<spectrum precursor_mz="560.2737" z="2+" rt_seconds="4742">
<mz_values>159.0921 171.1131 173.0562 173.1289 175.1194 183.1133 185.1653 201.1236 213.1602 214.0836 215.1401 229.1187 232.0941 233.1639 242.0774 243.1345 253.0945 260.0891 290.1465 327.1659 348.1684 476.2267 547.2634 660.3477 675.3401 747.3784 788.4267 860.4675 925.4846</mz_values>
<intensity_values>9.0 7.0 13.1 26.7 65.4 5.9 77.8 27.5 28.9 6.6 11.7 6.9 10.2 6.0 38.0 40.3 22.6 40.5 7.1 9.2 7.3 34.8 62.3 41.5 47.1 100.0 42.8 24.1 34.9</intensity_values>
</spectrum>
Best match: DGSLSLAWDR
Conf.: very high
Mods: none
Matched intensity: 59%
Bond coverage: 8 of 9
Protein match: Uncharacterized protein (THAPSDRAFT_4516, B8BZH8)
Protein positions: 259-268
Neutral mass: 1118.533 Da
Order not fixed by the main ion series: D1-G2
Ion assignments:
ion	m/z
Imm-W	159.0921
b2	173.0562
int SL-CO	173.1289
y1	175.1194
int SL-H2O	183.1133
int SL	201.1236
a3	232.0941
b3-H2O	242.0774
b3	260.0891
y2	290.1465
y3	476.2267
y4	547.2634
y5	660.3477
y6	747.3784
y7	860.4675

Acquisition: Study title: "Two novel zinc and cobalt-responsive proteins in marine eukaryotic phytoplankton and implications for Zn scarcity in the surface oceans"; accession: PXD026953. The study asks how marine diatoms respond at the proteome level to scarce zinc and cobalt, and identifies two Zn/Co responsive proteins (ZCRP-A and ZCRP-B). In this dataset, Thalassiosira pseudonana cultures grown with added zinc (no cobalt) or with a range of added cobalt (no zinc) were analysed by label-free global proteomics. Experimental condition: organism: Thalassiosira pseudonana; strain: CCMP1335; material: whole cells; treatment: cobalt added (no zinc); time: log phase; medium: EDTA-buffered trace metal seawater medium. Proteolysis was carried out with trypsin. The instrument was Q Exactive.